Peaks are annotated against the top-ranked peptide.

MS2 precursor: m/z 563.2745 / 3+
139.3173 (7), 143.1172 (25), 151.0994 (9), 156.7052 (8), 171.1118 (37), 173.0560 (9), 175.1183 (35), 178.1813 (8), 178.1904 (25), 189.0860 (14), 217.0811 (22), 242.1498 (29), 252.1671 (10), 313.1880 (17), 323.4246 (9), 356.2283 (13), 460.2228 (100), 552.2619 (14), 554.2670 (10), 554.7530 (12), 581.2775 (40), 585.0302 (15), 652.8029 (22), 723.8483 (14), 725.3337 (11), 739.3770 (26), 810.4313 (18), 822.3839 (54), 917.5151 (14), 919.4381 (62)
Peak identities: y1 +R at 175.1183, y5 at 581.2775, y7 +GS at 725.3337, y8 +P at 822.3839, y9 +P at 919.4381, y9²⁺ at 460.2228, y11²⁺ +PS at 552.2619, y14²⁺ +GSG at 652.8029, y16²⁺ +AA at 723.8483, b2 +VA at 171.1118, b3 +A at 242.1498, b4 +A at 313.1880, a2 at 143.1172
Top hit: VAAAAGSGPSPPGSPGHDR
Probability correct: 99%
PTMs: none | Error: -3.4 ppm | Share of listed intensity explained: 67% | Backbone bonds with an ion: 10 of 18 | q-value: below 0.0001 | Measured neutral mass: 1686.802 Da

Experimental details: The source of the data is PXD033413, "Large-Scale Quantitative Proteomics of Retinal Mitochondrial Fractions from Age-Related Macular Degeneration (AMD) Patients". The sample was taken from Homo sapiens. Experimental condition: material: retinal pigment epithelium, organelle-enriched fraction; clinical group: early AMD (Minnesota Grading System stage 2). The sample was digested using trypsin. Instrument | Orbitrap Fusion Lumos.